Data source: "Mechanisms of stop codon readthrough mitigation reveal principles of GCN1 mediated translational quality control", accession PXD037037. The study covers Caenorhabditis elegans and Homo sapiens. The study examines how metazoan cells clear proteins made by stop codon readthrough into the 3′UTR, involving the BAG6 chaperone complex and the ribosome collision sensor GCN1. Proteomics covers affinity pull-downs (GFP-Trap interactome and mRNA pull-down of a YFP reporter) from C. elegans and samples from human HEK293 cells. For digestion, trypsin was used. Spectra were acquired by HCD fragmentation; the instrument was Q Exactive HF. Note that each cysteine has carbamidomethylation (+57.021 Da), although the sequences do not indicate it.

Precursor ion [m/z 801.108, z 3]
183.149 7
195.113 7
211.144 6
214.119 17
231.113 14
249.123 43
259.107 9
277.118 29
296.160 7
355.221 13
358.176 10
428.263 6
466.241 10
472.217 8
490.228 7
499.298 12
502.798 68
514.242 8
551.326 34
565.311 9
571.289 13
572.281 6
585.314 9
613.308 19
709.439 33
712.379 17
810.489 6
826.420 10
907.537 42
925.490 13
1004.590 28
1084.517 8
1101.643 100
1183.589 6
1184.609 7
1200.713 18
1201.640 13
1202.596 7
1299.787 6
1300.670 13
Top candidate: EFVNVFGATHVVPPPTPLAGVPR (99%)
Modified residues: none
Elemental formula: C113H173N29O29
Calculated mass: 2400.2954 Da
Share of listed intensity explained: 80%
Cleavages seen: 11 of 22
Protein match: ZM domain-containing protein (hpo-34, Q6A2D2)
Species: Caenorhabditis elegans
Neutral mass: 2400.302 Da
Stretches of unproven order: E1-F2, V3-N4, V5-H10, P17-L18, G20-R23
Fragment matches:
internal-PL-28	183.149
internal-PP	195.113
internal-PL	211.144
internal-VN	214.119
a2	249.123
b2-18	259.107
b2	277.118
internal-PPT	296.160
y7^2	355.221
b3-18	358.176
y4	428.263
b4-18	472.217
b4	490.228
y5	499.298
y10^2	502.798
y11^2	551.326
b5-18	571.289
y7	709.439
y8	810.489
y9	907.537
y10	1004.590
b10-18	1084.517
y11	1101.643
b11-18	1183.589
y12	1200.713
y13	1299.787
b12	1300.670